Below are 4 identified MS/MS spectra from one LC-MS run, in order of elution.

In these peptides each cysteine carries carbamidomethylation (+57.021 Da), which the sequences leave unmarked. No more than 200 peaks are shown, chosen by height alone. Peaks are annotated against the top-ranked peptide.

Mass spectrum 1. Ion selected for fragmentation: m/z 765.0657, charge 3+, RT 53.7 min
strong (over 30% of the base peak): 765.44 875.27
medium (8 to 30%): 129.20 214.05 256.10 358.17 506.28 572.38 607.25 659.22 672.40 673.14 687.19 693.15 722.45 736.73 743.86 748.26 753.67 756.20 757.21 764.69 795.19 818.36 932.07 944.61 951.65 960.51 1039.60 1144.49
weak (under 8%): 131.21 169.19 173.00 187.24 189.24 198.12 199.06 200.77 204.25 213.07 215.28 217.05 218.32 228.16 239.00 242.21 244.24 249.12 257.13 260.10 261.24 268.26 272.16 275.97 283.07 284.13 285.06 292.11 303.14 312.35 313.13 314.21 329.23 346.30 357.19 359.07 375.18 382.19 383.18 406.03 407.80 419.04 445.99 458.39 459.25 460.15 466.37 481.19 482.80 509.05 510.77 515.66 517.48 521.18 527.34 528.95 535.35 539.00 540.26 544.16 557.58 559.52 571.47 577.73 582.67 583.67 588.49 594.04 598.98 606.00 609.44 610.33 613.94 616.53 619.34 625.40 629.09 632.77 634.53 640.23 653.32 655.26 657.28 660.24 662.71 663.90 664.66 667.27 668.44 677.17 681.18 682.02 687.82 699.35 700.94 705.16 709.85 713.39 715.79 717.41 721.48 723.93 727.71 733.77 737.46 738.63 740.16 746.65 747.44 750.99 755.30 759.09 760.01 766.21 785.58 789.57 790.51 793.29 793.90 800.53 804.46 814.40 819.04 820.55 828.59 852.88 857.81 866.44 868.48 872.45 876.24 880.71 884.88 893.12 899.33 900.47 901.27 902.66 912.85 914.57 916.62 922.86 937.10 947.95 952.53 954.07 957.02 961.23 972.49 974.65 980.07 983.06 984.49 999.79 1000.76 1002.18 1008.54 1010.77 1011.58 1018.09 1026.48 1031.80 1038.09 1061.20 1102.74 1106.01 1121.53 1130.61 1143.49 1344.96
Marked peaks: 346.30 y3 +QAK | 459.25 y4 +I | 828.59 y7 +IKQ | 572.38 y12^2+ | 382.19 y12^3+ | 629.09 y13^2+ +I | 672.40 y14^2+ +S | 736.73 y15^2+ +Q | 818.36 y16^2+ +Y | 875.27 y17^2+ +N | 960.51 y19^2+ +GL | 1010.77 y20^2+ +T | 217.05 b2 +DT | 375.18 b4 +GT | 659.22 b7 +GLN | 974.65 b20^2+ | 129.20 y1-18 | 804.46 b8-18 | 358.17 y6^2+ or b4-17 | 660.24 b7 iso1
Candidate peptides: {"DTGTGLNYQSIGSGGGIKQIQAK": 0.99}

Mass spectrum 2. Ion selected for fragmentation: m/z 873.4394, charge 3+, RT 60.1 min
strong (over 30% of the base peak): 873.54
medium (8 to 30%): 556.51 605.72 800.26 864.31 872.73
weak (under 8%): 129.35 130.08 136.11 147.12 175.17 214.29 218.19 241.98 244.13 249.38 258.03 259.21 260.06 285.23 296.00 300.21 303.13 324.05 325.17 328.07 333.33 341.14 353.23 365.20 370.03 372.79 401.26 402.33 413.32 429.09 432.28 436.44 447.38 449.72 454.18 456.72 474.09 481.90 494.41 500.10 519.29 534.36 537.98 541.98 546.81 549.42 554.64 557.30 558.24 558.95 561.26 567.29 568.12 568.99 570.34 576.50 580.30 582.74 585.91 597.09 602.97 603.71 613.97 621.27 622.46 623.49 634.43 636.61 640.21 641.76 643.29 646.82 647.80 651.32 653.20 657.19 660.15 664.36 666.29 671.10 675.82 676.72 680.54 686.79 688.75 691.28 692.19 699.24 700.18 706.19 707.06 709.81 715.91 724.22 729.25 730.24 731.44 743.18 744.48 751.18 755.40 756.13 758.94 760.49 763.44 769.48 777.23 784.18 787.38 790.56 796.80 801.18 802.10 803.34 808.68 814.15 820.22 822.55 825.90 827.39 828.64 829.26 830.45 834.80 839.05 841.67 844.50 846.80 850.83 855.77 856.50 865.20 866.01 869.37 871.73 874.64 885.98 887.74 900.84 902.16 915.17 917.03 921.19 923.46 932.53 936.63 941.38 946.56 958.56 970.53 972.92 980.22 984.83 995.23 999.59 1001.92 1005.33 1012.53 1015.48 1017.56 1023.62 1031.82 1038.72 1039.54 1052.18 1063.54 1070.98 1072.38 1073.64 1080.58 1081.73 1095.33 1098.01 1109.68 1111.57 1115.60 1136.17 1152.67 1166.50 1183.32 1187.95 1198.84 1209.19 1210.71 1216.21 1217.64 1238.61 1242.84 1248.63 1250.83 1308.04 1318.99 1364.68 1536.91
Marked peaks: 147.12 y1 +K | 365.20 y3 +MS | 567.29 y5 +MA | 680.54 y6 +L | 1023.62 y10 | 1080.58 y11 +G | 576.50 y12^2+ +A | 1238.61 y13 +S | 1217.64 y25^2+ | 1210.71 b12 | 605.72 b12^2+ | 641.76 b13^2+ +A | 691.28 b14^2+ +V | 855.77 b18^2+ | 285.23 a3 | 1081.73 y11 iso1
Candidate peptides: {"AIQAVRDGEAQAAVSAGNTGALMAMSK": 0.99}

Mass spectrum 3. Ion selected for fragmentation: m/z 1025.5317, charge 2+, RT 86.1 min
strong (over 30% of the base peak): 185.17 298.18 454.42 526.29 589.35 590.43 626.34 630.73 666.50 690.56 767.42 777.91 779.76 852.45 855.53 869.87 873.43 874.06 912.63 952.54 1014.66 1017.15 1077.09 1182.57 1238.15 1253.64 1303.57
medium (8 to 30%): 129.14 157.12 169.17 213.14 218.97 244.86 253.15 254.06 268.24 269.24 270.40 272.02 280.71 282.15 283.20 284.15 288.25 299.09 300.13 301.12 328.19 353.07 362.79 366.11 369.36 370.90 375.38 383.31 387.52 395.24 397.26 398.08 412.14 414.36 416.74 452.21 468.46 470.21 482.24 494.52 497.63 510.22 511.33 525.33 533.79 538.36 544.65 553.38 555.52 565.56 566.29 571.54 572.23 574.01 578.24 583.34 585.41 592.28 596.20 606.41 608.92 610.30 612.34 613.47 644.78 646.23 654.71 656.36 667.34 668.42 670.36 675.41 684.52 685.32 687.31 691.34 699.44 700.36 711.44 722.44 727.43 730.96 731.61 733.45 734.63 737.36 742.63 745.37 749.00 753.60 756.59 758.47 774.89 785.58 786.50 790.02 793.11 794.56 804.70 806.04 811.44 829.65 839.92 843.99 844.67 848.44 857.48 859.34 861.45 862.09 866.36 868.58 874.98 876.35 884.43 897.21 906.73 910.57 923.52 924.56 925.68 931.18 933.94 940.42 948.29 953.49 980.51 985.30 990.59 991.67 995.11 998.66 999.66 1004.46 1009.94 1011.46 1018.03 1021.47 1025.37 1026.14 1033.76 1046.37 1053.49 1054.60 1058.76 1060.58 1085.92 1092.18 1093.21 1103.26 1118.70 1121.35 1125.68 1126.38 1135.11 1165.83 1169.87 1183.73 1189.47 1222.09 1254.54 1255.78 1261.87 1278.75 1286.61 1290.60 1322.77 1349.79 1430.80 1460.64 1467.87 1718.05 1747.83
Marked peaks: 589.35 y5 | 690.56 y6 +T | 952.54 y8 +FD | 1053.49 y9 +T | 1182.57 y10 +E | 1253.64 y11 +A | 185.17 b2 +LA | 298.18 b3 +I | 397.26 b4 +V | 454.42 b5 +G | 583.34 b6 +E | 684.52 b7 +T | 868.58 b9 +LA | 666.50 b7-18 | 369.36 a4 | 157.12 y1-18 or a2 | 590.43 y5 iso1 | 953.49 y8 iso1 | 1183.73 y10 iso1 | 1254.54 y11 iso1
Candidate peptides: {"LAIVGETLAETFDTPAM[Oxidation]VR": 0.99}

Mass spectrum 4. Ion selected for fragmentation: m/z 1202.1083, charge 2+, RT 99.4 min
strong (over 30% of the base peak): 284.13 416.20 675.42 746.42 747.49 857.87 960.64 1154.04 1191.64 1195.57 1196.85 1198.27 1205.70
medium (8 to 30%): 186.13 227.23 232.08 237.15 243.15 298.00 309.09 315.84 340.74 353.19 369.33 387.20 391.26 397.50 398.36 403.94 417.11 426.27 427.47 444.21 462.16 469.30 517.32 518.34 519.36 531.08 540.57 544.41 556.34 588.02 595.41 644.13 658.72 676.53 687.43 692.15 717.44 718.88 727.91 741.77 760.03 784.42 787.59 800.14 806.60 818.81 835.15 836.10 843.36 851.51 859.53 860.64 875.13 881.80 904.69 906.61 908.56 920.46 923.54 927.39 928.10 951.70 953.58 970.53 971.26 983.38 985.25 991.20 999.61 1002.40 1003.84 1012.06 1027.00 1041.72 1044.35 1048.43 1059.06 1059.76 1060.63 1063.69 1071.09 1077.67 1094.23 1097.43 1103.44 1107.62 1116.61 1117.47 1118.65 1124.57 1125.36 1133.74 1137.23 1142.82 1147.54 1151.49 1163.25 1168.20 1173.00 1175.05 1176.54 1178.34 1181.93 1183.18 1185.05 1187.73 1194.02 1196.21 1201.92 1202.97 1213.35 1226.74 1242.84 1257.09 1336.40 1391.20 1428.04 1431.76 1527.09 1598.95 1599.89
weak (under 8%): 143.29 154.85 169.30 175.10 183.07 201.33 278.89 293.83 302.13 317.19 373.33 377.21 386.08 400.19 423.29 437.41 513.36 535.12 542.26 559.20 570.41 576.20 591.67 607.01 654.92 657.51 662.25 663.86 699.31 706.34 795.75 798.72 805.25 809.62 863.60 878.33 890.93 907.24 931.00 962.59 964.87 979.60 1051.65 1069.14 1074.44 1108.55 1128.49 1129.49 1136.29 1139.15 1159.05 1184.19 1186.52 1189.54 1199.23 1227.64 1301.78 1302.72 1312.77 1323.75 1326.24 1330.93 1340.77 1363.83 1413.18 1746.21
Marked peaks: 175.10 y1 +R | 232.08 y2 +G | 416.20 y4 +PS | 517.32 y5 +T | 675.42 y7 +SA | 746.42 y8 +A | 859.53 y9 +I | 960.64 y10 +T | 1059.76 y11 +V | 1301.78 y13 +EI | 1598.95 y16 +PAE | 800.14 y16^2+ | 931.00 y18^2+ +DF | 1051.65 y21^2+ +IAG | 570.41 y6-18 | 284.13 b3-18 | 387.20 a4 | 417.11 y4 iso1 | 676.53 y7 iso1 | 747.49 y8 iso1 | 860.64 y9 iso1 | 1599.89 y16 iso1
Candidate peptides: {"VDSIAGDFPAEEIVTIASATPSGR": 0.90}

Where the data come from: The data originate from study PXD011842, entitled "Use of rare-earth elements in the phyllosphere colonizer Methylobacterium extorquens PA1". Sample origin: Methylorubrum extorquens PA1. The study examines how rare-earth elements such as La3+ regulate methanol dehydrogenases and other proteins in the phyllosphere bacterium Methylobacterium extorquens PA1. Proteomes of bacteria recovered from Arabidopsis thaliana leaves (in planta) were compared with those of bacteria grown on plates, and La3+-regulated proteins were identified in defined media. Peptides were produced with trypsin as the protease. Fragmentation by HCD; spectra measured on Orbitrap Fusion. Expect fragment mass errors of up to 0.5 m/z.